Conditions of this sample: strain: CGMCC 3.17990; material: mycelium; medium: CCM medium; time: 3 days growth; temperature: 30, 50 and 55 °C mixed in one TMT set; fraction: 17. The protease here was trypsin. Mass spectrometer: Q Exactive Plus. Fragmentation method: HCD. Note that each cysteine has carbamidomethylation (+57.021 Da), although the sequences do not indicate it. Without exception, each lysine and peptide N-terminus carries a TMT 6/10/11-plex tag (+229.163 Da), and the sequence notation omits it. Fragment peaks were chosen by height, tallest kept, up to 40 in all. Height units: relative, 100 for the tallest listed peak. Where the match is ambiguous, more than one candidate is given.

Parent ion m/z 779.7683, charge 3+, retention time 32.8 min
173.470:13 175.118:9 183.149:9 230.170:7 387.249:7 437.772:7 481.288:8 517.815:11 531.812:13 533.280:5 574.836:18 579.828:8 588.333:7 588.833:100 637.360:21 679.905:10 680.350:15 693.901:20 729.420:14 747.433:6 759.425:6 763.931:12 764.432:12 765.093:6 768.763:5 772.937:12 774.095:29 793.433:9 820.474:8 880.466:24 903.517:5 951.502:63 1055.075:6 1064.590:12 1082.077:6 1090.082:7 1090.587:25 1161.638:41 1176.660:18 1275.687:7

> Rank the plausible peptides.
GKETSTNPIASIFAWTR
Match confidence: secure, 99%

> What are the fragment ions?
mz,ion
175.118,y(1)
230.170,cleaved tag
387.249,b(3)++
437.772,b(4)++
481.288,b(5)++
531.812,b(6)++
533.280,y(4)
579.828,b(7)-H2O++
588.833,b(7)++
637.360,b(8)++
680.350,y(5)
693.901,b(9)++
729.420,b(10)++
763.931,b(11)-H2O++
764.432,b(11)-H2O++ iso1
772.937,b(11)++
774.095,prec-NH3+++
793.433,y(6)
820.474,b(12)-H2O++
880.466,y(7)
951.502,y(8)
1064.590,y(9)
1161.638,y(10)
1176.660,b(7)
1275.687,y(11)

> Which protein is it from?
Isocitrate dehydrogenase [NADP] (CTHT_0046180, G0S9K2, Chaetomium thermophilum), residues 390 to 406.

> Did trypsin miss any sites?
The chain stayed uncut after K2, which makes 1.

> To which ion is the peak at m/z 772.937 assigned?
What appears at m/z 772.937 is b(11)++, namely the first 11 residues (GKETSTNPIAS), charge 2+.

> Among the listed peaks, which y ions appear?
y1, y4, y5, y6, y7, y8, y9, y10 and y11.